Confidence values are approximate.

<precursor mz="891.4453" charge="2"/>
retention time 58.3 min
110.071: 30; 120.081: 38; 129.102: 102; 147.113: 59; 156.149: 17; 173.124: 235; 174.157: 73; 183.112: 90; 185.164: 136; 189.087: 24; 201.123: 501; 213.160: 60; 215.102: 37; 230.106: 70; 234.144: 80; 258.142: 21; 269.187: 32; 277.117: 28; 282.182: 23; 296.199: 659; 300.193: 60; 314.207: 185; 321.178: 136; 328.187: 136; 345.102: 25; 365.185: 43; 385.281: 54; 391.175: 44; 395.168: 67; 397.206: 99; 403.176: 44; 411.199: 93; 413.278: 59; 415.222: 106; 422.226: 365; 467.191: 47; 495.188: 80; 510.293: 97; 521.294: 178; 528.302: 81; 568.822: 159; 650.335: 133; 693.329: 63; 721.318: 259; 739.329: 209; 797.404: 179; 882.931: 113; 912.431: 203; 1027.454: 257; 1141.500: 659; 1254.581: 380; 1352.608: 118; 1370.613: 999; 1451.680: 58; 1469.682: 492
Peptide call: ISIVDLNDDFEVTSSK - almost certain
Mods: none
Formula: C77H124N18O30
Precursor mass error: +1.7 ppm
Matched intensity: 60%
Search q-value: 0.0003
Protein's organism: Saccharomyces cerevisiae
Neutral mass: 1780.876 Da
Fragment annotation: 120.081 [imm. F], 129.102 [y1-H2O+], 147.113 [y1+], 183.112 [b2-H2O+], 185.164 [internal IV-CO], 189.087 [internal TS], 201.123 [b2+], 213.160 [internal IV], 215.102 [internal VD], 234.144 [y2+], 277.117 [internal FE], 282.182 [internal SIV-H2O], 296.199 [b3-H2O+], 300.193 [internal SIV], 314.207 [b3+], 321.178 [y3+], 328.187 [internal IVD], 345.102 [internal NDD], 385.281 [a4+], 413.278 [b4+], 422.226 [y4+], 510.293 [b5-H2O+], 521.294 [y5+], 528.302 [b5+], 650.335 [y6+], 797.404 [y7+], 882.931 [precursor-NH3++], 912.431 [y8+], 1027.454 [y9+], 1141.500 [y10+], 1254.581 [y11+]

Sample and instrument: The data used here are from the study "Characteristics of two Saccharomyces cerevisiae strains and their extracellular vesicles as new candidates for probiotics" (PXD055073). Sample species: Saccharomyces cerevisiae. The study compares the probiotic properties of two Saccharomyces cerevisiae strains with a commercial probiotic yeast (S. boulardii) and characterises their extracellular vesicles. The vesicles were isolated by multistep filtration and their protein cargo was profiled by LC-MS/MS to find extracellular vesicle marker proteins. Sample conditions: material: extracellular vesicles. The protease here was trypsin. Note that the instrument was Q Exactive.